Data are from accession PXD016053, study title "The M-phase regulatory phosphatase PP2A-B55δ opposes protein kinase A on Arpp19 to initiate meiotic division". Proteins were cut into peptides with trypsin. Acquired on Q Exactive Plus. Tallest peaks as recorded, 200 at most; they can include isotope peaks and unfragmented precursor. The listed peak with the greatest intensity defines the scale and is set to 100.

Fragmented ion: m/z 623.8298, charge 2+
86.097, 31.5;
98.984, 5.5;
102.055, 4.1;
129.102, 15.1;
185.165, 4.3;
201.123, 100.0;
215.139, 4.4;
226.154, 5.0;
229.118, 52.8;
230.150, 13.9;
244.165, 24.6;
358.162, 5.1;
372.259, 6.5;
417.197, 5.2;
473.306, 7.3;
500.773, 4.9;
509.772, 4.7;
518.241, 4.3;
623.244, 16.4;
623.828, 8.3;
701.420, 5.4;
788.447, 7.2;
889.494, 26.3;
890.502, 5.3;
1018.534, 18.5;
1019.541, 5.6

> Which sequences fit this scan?
DLETSDITKPK (prob. 99%)

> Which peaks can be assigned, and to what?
{"201.123": "a2", "229.118": "b2", "86.097": "imm. L/I", "889.494": "y8", "244.165": "y2", "1018.534": "y9", "129.102": "y1-H2O", "230.150": "int. TK", "623.828": "p++", "473.306": "y4", "788.447": "y7", "372.259": "y3", "1019.541": "y9 13C", "701.420": "y6", "890.502": "y8 13C", "417.197": "int. TSDI", "358.162": "b3", "226.154": "y2-H2O", "500.773": "y9-H2O++", "509.772": "y9++", "215.139": "int. IT", "102.055": "imm. E"}

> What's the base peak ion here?
The identity of the m/z 201.123 peak is a2: the first 2 residues (DL), charge 1+, minus CO.

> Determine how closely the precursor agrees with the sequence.
The computed m/z is 623.8299; the error is therefore -0.2 ppm.

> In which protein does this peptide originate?
Rab proteins geranylgeranyltransferase component A (chm.L, Q6P7I1), residues 524 to 534.